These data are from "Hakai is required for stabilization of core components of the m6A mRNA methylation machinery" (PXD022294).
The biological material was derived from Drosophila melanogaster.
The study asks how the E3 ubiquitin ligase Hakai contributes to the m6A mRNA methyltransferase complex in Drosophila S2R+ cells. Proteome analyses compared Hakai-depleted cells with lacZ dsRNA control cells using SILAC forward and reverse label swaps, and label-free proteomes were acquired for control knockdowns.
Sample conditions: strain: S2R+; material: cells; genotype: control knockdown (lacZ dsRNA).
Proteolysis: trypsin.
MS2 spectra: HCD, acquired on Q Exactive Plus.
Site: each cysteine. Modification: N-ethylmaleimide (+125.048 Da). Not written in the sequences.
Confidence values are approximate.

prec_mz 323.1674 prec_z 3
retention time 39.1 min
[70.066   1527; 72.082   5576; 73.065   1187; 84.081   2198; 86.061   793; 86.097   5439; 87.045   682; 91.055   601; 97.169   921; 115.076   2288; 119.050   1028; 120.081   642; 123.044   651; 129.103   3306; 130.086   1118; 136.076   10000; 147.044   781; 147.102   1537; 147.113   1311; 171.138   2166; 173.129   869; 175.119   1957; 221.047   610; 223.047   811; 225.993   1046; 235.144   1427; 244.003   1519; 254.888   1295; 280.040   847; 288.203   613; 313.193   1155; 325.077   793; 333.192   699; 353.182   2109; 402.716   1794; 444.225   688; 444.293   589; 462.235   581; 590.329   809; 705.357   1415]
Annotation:
- 147.113: y(1) +K
- 333.192: y(2) +W
- 462.235: y(3) +E
- 590.329: y(4) +K
- 705.357: y(5) +D
- 353.182: y(5)++
- 402.716: y(6)++ +V
- 129.103: y(1)-H2O
- 130.086: y(1)-NH3
- 444.225: y(3)-H2O
- 235.144: a(2)
- 72.082: Imm-V
- 84.081: Imm-K-NH3
- 136.076: Imm-Y
Candidates, best first:
- YVDKEWK | secure, 99%
Formula: C46H66N10O13
Calculated monoisotopic mass: 966.4811 Da
Matched intensity: 51%
Species: Drosophila melanogaster